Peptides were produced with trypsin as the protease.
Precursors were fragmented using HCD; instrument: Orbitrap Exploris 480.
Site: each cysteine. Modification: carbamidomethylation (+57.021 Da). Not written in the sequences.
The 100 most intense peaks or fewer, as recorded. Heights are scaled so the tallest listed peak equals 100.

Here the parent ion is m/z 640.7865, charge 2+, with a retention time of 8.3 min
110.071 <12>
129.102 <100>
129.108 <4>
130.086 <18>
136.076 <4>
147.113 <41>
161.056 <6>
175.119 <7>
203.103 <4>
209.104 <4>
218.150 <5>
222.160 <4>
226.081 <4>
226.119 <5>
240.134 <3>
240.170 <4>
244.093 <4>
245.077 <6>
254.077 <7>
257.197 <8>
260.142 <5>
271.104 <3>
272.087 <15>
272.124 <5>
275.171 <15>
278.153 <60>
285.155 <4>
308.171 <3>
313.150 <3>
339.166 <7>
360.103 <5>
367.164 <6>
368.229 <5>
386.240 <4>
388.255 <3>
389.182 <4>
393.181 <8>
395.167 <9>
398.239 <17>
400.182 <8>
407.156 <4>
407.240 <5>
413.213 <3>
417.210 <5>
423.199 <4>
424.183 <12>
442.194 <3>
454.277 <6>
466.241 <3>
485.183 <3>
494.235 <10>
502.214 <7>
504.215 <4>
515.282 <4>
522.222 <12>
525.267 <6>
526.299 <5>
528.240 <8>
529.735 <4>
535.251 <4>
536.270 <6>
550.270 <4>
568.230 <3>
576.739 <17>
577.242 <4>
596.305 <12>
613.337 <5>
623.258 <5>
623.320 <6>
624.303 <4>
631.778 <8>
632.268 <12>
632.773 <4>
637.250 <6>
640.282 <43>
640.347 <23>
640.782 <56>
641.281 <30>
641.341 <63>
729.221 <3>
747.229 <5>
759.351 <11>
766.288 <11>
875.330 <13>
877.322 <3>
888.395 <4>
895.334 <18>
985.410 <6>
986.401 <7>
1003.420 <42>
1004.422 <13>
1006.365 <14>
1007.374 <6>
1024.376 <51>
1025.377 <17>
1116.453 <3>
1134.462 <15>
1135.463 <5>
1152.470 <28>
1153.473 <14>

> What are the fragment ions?
y1 at 147.11 | y2 at 278.15 | y3 at 393.18 | y4 at 522.22 | y5 at 637.25 | y6 at 766.29 | y7 at 895.33 | y8 at 1024.38 | y9 at 1152.47 | y9^2+ at 576.74 | b2 at 257.20 | b3 at 386.24 | b4 at 515.28 | b6 at 759.35 | b7 at 888.40 | b8 at 1003.42 | b8^2+ at 502.21 | b9 at 1134.46 | y1-H2O at 129.10 | y1-NH3 at 130.09 | y2-H2O at 260.14 | y4-H2O at 504.22 | y7-H2O at 877.32 | y8-H2O at 1006.37 | y9-NH3^2+ at 568.23 | b2-NH3 at 240.17 | b3-H2O at 368.23 | b8-H2O at 985.41 | b8-NH3 at 986.40 | b9-H2O at 1116.45 | parent-H2O^2+ at 631.78 | parent-NH3^2+ at 632.27 | parent^2+ at 640.78 | ED internal at 245.08 | DED internal at 360.10 | y9^2+ isotope at 577.24 | parent-NH3^2+ isotope at 632.77 | parent^2+ isotope at 641.28 | b8 isotope at 1004.42 | y8-H2O isotope at 1007.37 | y8 isotope at 1025.38 | b9 isotope at 1135.46 | y9 isotope at 1153.47

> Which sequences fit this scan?
KKEEEDEDMK
ID confidence: very high, 99%

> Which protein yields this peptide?
CHMP4B protein (CHMP4B, Q08E32), residues 206 to 215.

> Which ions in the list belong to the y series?
y1, y2, y3, y4, y5, y6, y7, y8 and y9.

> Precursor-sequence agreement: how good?
Expected m/z 640.7874; deviation -1.4 ppm.

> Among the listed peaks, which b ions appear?
b2, b3, b4, b6, b7, b8 and b9.